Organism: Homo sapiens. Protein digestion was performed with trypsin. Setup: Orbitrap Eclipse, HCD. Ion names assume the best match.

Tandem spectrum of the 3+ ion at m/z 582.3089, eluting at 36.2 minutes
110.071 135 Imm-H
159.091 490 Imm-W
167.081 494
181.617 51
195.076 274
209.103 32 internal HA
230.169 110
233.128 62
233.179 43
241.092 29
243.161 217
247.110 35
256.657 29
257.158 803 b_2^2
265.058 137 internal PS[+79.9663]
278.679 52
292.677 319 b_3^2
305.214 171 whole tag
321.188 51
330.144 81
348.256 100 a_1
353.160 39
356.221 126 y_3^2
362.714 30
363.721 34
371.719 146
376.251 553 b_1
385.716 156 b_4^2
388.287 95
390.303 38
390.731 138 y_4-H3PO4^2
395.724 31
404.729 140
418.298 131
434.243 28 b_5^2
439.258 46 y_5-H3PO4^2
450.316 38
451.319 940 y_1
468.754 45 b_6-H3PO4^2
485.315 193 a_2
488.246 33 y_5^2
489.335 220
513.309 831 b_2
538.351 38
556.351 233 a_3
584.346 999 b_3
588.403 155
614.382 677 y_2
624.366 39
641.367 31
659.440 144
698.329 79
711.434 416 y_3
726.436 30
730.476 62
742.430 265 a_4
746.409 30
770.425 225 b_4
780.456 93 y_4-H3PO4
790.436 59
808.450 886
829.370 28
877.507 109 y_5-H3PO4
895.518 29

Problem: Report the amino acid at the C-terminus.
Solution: Lysine [K].

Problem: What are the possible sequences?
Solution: [+304.2071]-AHAWPS[+79.9663]PYK[+304.2071]
Assignment confidence: 99%

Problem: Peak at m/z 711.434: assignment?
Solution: Assignment for m/z 711.434: y_3, i.e. the last 3 residues (PYK), charge 1+.

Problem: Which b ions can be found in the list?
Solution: b1, b2, b3, b4 and b5.

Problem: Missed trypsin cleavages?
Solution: Zero.

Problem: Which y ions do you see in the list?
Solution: y1, y2, y3 and y5.